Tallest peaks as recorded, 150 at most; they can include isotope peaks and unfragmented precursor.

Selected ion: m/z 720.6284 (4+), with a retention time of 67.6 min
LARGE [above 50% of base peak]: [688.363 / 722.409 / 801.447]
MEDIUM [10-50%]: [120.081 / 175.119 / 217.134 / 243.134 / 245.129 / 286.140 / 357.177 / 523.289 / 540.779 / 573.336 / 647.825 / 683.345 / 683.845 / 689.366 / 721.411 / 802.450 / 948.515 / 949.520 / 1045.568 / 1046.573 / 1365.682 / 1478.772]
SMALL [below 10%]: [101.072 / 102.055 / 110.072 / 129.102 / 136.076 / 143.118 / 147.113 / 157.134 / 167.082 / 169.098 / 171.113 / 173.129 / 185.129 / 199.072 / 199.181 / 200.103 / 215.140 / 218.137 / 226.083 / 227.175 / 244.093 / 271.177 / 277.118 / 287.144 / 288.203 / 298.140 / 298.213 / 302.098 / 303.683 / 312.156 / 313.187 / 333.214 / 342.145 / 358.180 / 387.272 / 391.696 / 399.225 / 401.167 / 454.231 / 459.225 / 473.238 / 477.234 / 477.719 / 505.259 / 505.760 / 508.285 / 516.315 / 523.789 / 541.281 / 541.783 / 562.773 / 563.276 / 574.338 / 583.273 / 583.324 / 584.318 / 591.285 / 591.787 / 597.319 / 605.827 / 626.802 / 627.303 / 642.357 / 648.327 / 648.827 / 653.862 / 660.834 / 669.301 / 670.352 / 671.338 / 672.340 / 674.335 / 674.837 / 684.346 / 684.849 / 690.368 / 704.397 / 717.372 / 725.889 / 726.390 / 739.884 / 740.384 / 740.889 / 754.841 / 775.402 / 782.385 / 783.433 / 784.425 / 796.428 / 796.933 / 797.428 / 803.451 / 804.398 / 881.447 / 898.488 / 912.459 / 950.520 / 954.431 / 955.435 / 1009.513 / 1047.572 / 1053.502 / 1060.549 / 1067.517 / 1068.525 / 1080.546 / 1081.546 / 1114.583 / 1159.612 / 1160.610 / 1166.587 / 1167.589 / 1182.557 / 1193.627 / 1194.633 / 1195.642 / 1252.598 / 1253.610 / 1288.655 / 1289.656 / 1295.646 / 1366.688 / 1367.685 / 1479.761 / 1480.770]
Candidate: LNHVRYEPGADLHALLASSVAKNTM(ox)R
Est. probability: 0.90
Modified residues: oxidation on M25
Molecular formula: C124H203N39O38S
Monoisotopic mass: 2878.4872 Da
Precursor mass error: -0.9 ppm
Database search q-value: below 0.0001
Species: Zea mays
Measured neutral mass: 2878.484 Da
Residues the ladder does not order: L1-Y6, G9-D11, H13-A14, A17-M25
Fragment ions: y1 (175.119) | y10 (1080.546) | y10 2+ (540.779) | y11 (1193.627) | y11 2+ (597.319) | y12 2+ (653.862) | b6 (783.433) | b7 (912.459) | b8 (1009.513) | b8 2+ (505.259) | b11 (1252.598) | b11 2+ (626.802) | b12 (1365.682) | b12 2+ (683.345) | y17-H2O 2+ (898.488) | b12-H2O 2+ (674.335) | E immonium (102.055) | H immonium (110.072) | Y immonium (136.076) | b8 2+ iso1 (505.760) | y10 2+ iso1 (541.281) | y10 2+ iso2 (541.783) | b11 2+ iso1 (627.303) | b12-H2O 2+ iso1 (674.837) | b12 2+ iso1 (683.845) | b12 2+ iso2 (684.346) | b12 2+ iso3 (684.849) | y10 iso1 (1081.546) | y11 iso1 (1194.633) | y11 iso2 (1195.642) | b11 iso1 (1253.610) | b12 iso1 (1366.688) | b12 iso2 (1367.685)
Probable co-eluting peptide: LGDPAEYAHLVQAIIENPFLNGEVIR (4+), giving b2 (171.113) | b3 (286.140) | y2 (288.203) | y3 (387.272) | b5 (454.231) | y4 (516.315) | y5 (573.336) | b6 (583.273) | b9 (954.431) | b10 (1067.517)

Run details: Conditions of this sample: material: SDS-PAGE gel band of immunoprecipitate; treatment: immunoprecipitation with monoclonal antibody; extract: antibody pull-down, in-gel digest. Proteolysis was carried out with trypsin. These are HCD spectra.